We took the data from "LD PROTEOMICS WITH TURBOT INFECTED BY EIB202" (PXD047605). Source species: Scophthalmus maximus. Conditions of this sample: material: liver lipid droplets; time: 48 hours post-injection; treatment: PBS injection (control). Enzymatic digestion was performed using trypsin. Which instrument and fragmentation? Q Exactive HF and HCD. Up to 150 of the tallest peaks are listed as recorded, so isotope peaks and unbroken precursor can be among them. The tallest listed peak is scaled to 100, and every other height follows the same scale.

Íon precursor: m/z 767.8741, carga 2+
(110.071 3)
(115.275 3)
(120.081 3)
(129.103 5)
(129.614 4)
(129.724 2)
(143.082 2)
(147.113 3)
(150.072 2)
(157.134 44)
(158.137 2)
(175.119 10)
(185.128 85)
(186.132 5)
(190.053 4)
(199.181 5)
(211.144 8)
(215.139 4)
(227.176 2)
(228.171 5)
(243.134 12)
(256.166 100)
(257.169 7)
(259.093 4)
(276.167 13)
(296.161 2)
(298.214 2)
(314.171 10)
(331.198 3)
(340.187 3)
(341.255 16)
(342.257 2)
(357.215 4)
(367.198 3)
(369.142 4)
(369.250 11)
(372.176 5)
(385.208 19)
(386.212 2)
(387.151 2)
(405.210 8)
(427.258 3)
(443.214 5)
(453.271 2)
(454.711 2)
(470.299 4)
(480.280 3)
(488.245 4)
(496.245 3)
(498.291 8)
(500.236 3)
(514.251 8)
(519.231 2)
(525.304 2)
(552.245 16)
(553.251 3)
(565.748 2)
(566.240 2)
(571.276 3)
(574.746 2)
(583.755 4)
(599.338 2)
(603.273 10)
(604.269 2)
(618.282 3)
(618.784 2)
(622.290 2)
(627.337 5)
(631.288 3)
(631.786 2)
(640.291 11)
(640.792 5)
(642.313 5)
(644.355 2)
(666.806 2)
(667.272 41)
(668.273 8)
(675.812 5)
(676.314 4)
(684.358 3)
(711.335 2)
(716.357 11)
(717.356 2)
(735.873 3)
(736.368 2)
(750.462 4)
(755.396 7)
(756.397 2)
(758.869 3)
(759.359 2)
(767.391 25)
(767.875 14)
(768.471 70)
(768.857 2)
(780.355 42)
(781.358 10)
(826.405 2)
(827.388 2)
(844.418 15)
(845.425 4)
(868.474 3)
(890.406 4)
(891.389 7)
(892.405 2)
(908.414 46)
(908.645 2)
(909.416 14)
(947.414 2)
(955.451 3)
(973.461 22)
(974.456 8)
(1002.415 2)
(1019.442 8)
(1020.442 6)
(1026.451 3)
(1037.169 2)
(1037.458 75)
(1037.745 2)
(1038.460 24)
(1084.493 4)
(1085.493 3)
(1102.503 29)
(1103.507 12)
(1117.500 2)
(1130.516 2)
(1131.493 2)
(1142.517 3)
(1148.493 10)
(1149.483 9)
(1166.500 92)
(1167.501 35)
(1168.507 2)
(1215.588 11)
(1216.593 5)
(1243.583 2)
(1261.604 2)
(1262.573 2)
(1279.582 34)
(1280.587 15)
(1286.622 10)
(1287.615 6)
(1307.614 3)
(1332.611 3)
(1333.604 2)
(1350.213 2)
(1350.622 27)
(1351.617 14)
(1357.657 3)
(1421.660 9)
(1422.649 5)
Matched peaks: 175.119 y1 | 276.167 y2 | 405.210 y3 | 552.245 y4 | 667.272 y5 | 780.355 y6 | 908.414 y7 | 454.711 y7^2 | 1037.458 y8 | 519.231 y8^2 | 1166.500 y9 | 583.755 y9^2 | 1279.582 y10 | 640.291 y10^2 | 1350.622 y11 | 675.812 y11^2 | 1421.660 y12 | 711.335 y12^2 | 185.128 b2 | 256.166 b3 | 369.250 b4 | 498.291 b5 | 627.337 b6 | 755.396 b7 | 868.474 b8 | 488.245 y4-CH4SO | 603.273 y5-CH4SO | 716.357 y6-CH4SO | 844.418 y7-CH4SO | 890.406 y7-H2O | 891.389 y7-NH3 | 973.461 y8-CH4SO | 1019.442 y8-H2O | 1102.503 y9-CH4SO | 1148.493 y9-H2O | 574.746 y9-H2O^2 | 1215.588 y10-CH4SO | 631.288 y10-H2O^2 | 1286.622 y11-CH4SO | 1332.611 y11-H2O | 666.806 y11-H2O^2 | 1357.657 y12-CH4SO | 480.280 b5-H2O | 157.134 a2 | 228.171 a3 | 341.255 a4 | 470.299 a5 | 599.338 a6 | 735.873 precursor-CH4SO^2 | 758.869 precursor-H2O^2 | 759.359 precursor-NH3^2 | 767.875 precursor^2 | 143.082 int AA | 215.139 int LE-CO | 243.134 int LE | 259.093 int EE | 296.161 int ALE-H2O | 314.171 int ALE | 369.142 int EEQ-H2O | 372.176 int LEE | 385.208 int AALE | 387.151 int EEQ | 443.214 int ALEE | 500.236 int LEEQ | 158.137 a2 iso1 | 186.132 b2 iso1 | 257.169 b3 iso1 | 342.257 a4 iso1 | 386.212 int AALE iso1 | 553.251 y4 iso1 | 631.786 y10-H2O^2 iso1 | 640.792 y10^2 iso1 | 668.273 y5 iso1 | 676.314 y11^2 iso1 | 717.356 y6-CH4SO iso1 | 736.368 precursor-CH4SO^2 iso1 | 756.397 b7 iso1 | 781.358 y6 iso1 | 845.425 y7-CH4SO iso1 | 909.416 y7 iso1 | 974.456 y8-CH4SO iso1 | 1020.442 y8-H2O iso1 | 1038.460 y8 iso1 | 1103.507 y9-CH4SO iso1 | 1167.501 y9 iso1 | 1168.507 y9 iso2 | 1216.593 y10-CH4SO iso1 | 1280.587 y10 iso1 | 1287.615 y11-CH4SO iso1 | 1333.604 y11-H2O iso1 | 1351.617 y11 iso1
Putative peptide: IAALEEQLDM(ox)ETR 0.99
PTMs: oxidation on M10; Molecular formula: C63H107N17O25S; Calculated monoisotopic mass: 1533.7345 Da; Precursor error: -0.5 ppm; Matched intensity: 82%; Cleavages seen: 12 of 12; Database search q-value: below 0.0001; Observed mass: 1533.734 Da; Stretches of unproven order: none